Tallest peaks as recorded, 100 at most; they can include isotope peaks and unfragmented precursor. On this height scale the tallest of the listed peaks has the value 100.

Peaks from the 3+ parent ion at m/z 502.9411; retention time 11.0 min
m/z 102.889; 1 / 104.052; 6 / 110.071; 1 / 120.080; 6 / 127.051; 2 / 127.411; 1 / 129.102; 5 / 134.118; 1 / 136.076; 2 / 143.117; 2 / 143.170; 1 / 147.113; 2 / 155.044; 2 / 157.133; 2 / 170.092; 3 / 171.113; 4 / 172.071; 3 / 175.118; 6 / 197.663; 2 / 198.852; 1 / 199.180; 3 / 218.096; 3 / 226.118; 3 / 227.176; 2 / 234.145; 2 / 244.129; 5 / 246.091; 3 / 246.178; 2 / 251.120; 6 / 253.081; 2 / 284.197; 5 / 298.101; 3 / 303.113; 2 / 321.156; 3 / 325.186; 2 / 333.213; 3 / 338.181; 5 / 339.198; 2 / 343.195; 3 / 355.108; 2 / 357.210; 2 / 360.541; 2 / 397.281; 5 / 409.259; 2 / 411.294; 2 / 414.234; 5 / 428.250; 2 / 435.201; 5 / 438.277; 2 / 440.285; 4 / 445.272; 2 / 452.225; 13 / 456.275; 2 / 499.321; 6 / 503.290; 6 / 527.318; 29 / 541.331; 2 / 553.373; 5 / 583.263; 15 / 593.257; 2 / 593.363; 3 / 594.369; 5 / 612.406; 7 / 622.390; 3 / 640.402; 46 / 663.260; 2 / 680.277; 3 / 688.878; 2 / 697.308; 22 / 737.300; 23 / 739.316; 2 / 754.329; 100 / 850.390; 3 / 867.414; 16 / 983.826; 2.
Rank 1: DKVALLIGNMNYR
Est. probability: 99%
Runners-up: -
Modified residues: none
Molecular formula: C66H111N19O19S
Monoisotopic mass: 1505.8024 Da
Mass error: -0.6 ppm
Matched intensity: 78%
Stretches of unproven order: D1-K2
Peak labels:
104.052 → imm M
136.076 → imm Y
143.117 → VA-CO internal
171.113 → VA internal
172.071 → GN internal
175.118 → y1
199.180 → LL-CO internal
218.096 → NM-CO internal
226.118 → b2-H2O
227.176 → LL internal
244.129 → b2
246.091 → NM internal
284.197 → VAL internal
303.113 → GNM internal
321.156 → y2-NH3
325.186 → b3-H2O
338.181 → y2
343.195 → b3
397.281 → VALL internal
411.294 → ALLI internal
414.234 → b4
435.201 → y3-NH3
452.225 → y3
499.321 → a5
527.318 → b5
583.263 → y4
612.406 → a6
622.390 → b6-H2O
640.402 → b6
680.277 → y5-NH3
697.308 → y5
737.300 → y6-NH3
754.329 → y6
850.390 → y7-NH3
867.414 → y7

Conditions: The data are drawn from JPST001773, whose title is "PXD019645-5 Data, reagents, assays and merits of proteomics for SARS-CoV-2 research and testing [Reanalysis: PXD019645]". Enzymatic digestion was performed using trypsin. The mass spectrometer was Orbitrap Fusion Lumos.